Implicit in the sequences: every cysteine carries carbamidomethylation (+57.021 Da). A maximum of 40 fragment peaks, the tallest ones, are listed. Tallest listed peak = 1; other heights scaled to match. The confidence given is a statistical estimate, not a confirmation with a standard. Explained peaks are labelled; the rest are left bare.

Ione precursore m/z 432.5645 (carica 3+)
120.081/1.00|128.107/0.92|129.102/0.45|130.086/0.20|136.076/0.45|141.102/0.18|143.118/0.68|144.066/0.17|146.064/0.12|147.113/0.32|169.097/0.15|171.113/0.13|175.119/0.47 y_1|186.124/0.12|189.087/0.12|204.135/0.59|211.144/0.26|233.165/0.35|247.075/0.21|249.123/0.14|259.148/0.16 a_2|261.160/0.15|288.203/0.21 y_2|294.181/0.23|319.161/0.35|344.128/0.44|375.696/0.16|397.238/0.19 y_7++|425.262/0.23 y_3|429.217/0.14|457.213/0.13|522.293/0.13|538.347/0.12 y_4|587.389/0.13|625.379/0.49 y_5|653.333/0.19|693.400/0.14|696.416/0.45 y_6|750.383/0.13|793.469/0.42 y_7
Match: (+26)-LM(ox)DTPASLHIR, probability 0.90
Monoisotopic mass: 1294.6704 Da
Intensity explained: 24%
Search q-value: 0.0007
Taxon: Treponema denticola
Precursor neutral mass: 1294.672 Da
Order taken from the database: L1-T4

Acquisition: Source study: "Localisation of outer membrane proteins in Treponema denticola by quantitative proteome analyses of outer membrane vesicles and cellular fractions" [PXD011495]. The sample originates from Treponema denticola ATCC 35405. Sample conditions: strain: ATCC 35405. Peptides were generated by digestion with trypsin. The peptide ions were fragmented by HCD; the mass spectrometer was Q Exactive.